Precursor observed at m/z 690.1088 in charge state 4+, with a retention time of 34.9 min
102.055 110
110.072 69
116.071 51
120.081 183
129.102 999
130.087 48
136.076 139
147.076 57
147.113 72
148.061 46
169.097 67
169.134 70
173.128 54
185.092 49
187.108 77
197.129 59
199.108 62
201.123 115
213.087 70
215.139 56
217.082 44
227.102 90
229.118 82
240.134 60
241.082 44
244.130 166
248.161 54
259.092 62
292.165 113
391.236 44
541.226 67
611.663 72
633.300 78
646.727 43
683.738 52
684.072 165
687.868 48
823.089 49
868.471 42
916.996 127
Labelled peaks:
ion	m/z
y(1)	147.11
y(2)	248.16
y(15)++	868.47
y(16)++	917.00
y(16)+++	611.66
b(2)	292.17
b(3)	391.24
y(1)-H2O	129.10
y(1)-NH3	130.09
y(2)-NH3++	116.07
imm(E)	102.06
imm(H)	110.07
imm(F)	120.08
imm(Y)	136.08
Suggested sequence: YKVEEEFPDLSKHNNHMAKVLTK
Match probability: 0.90
Close rivals: -
Modified residues: none | Formula: C123H193N33O37S | Theoretical neutral mass: 2756.3956 Da | Precursor mass error: +3.8 ppm | Share of listed intensity explained: 54% | Bonds covered: 6 of 22 | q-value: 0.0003 | Neutral mass: 2756.406 Da | Residues whose order the peaks leave open: Y1-K2, E4-F7, D9-L21

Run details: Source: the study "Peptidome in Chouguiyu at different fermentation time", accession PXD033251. The analysed material came from Siniperca chuatsi. No digest: the peptides were measured without adding a protease. The mass spectrometer used was Q Exactive HF, with HCD as the fragmentation method.